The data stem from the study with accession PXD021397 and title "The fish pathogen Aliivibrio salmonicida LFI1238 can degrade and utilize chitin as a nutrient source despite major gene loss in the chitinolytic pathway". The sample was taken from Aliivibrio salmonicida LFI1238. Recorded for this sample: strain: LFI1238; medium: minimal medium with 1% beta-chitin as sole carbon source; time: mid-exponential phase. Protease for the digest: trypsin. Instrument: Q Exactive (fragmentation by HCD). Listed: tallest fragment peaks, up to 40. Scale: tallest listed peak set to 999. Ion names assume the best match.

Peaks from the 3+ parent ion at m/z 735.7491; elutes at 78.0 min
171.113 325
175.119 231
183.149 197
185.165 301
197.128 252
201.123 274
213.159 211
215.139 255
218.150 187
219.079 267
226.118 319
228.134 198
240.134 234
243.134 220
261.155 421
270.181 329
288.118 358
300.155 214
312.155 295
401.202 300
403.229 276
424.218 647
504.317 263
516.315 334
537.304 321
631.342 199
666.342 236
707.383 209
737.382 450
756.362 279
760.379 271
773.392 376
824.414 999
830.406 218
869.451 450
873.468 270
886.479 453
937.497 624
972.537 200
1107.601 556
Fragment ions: {"y(2) +NK": 261.155, "y(3) +Y": 424.218, "y(4) +I": 537.304, "y(5) +E": 666.342, "y(6) +A": 737.382, "y(7) +S": 824.414, "y(8) +I": 937.497, "y(10) +GI": 1107.601, "b(2) +IN": 228.134, "b(7)": 773.392, "b(8) +I": 886.479, "b(7)-NH3": 756.362, "b(8)-NH3": 869.451, "int. GI": 171.113, "int. IV-CO": 185.165, "int. IS": 201.123, "int. IV": 213.159, "int. EI-CO": 215.139, "int. EI": 243.134, "int. VGI": 270.181, "int. SAE": 288.118, "int. ISAE": 401.202}
Best candidate: INNQFVGIIVGIISAEIYNK 99%
PTMs: none
Molecular formula: C102H165N25O29
Error: +2.2 ppm
Intensity explained: 66%
Backbone bonds with an ion: 11 of 19
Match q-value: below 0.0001
Neutral mass: 2204.225 Da